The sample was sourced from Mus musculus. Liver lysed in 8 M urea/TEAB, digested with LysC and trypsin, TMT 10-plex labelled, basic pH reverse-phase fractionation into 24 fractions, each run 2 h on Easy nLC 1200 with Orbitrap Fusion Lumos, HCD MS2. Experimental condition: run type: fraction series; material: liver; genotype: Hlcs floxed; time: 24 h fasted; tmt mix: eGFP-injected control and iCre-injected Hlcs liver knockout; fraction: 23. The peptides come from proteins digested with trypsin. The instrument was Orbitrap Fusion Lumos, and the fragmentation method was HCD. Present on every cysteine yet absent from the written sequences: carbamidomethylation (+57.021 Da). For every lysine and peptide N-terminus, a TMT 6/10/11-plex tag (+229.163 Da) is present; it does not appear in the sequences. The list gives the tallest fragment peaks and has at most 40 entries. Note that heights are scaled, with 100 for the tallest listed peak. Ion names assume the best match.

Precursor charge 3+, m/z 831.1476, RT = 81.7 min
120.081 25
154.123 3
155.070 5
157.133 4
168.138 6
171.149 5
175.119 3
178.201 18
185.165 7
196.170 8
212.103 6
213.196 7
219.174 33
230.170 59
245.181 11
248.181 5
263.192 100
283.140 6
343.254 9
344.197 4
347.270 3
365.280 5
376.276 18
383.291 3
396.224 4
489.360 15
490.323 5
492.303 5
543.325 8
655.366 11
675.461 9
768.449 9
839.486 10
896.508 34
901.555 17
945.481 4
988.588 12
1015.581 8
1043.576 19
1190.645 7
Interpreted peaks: y(1) = 376.28 | y(2) = 489.36 | y(2) 2+ = 245.18 | y(4) = 675.46 | y(6) = 901.56 | y(7) = 988.59 | b(2) = 492.30 | b(3) = 655.37 | b(4) = 768.45 | b(5) = 839.49 | b(6) = 896.51 | b(7) = 1043.58 | b(8) = 1190.65 | a(7) = 1015.58 | F immonium = 120.08 | whole tag = 230.17
Assignment: VYYIAGFFLTVSPESVLK (firm)
Calculated monoisotopic mass: 2490.4180 Da; From protein: Adenosine kinase (Adk, P55264)